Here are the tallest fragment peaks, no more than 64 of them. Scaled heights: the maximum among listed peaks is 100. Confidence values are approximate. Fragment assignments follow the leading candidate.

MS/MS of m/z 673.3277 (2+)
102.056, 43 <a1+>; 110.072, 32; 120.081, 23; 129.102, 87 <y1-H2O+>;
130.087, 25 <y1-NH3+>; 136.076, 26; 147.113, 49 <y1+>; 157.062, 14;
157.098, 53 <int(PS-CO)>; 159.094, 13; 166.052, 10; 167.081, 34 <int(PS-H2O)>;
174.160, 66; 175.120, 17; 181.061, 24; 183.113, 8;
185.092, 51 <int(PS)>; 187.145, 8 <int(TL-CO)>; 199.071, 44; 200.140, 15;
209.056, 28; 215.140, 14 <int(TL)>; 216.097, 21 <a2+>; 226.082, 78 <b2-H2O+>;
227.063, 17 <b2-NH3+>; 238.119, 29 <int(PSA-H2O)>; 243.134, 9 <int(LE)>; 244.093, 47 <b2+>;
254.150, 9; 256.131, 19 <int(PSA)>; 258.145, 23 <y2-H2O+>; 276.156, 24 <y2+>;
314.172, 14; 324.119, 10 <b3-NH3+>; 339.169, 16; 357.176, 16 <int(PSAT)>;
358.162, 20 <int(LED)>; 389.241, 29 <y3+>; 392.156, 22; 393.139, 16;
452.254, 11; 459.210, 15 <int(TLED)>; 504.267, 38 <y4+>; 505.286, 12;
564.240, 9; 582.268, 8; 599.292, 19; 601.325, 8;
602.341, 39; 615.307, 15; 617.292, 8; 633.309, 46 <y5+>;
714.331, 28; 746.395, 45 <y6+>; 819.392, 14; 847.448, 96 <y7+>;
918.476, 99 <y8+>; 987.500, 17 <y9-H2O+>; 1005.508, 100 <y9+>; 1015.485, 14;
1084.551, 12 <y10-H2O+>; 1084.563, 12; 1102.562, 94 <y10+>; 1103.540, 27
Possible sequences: {"ENPSATLEDLEK": "99%"}
Precursor mass error: -0.0 ppm
Backbone bonds with an ion: 10 of 11
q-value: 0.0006
Protein: Regulator of nonsense transcripts 1 (Upf1, A0A0U1RS25)

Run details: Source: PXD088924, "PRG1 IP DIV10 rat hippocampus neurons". Sample from Rattus norvegicus. Sample conditions: material: primary hippocampal neurons, immunoprecipitate; time: 10 days in vitro. For digestion, trypsin was used. The experiment used Q Exactive HF-X as its mass spectrometer. The software merged each recognised isotope cluster into one peak at charge 1.